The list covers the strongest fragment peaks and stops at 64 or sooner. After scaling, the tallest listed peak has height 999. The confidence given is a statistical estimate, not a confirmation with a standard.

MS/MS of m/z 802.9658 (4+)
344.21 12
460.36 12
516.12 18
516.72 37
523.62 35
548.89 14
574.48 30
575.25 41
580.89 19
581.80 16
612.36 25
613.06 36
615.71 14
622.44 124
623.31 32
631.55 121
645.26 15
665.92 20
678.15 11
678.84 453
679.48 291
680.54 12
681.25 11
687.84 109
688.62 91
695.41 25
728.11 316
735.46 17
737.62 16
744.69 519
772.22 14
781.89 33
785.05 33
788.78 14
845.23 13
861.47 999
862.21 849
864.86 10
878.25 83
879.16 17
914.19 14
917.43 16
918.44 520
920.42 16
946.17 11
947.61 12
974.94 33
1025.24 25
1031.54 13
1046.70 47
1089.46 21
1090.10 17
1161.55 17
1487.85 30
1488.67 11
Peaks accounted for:
861.47	y4+
679.48	y9++
728.11	y10++
523.62	y11+++
612.36	y14+++
974.94	y15++
1025.24	y16++
1089.46	y17++
631.55	b8++
687.84	b9++
1487.85	b10+
744.69	b10++
878.25	b13++
622.44	b8-H2O++
918.44	b5+ or y14++
1488.67	b10+ isotope
Proposed peptides:
- (+304.21)-LMIQQLETILPGLPQPVATIC(+57.02)HK(+304.21), confident, 99%
Mods: a TMTpro tag on the N-terminus, carbamidomethylation on C21 and a TMTpro tag on K23 | Elemental formula: C133[13C]14H248N32[15N]4O38S2 | Calculated mass: 3207.8373 Da | Error: -1.0 ppm | Intensity explained: 61% | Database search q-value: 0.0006 | Protein's organism: Mus musculus | Residues the ladder does not order: L1-L6, P11-G12, Q15-T19, I20-K23

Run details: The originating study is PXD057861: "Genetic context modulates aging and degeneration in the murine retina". organism=Mus musculus. Recorded for this sample: material: retina; mixed conditions: nine mouse strains at 4, 12 and 18 months, both sexes, plus pooled carrier channel. The protease here was trypsin. Instrument = Orbitrap Eclipse; fragmentation = CID. Fragment m/z values are accurate only to about 0.5.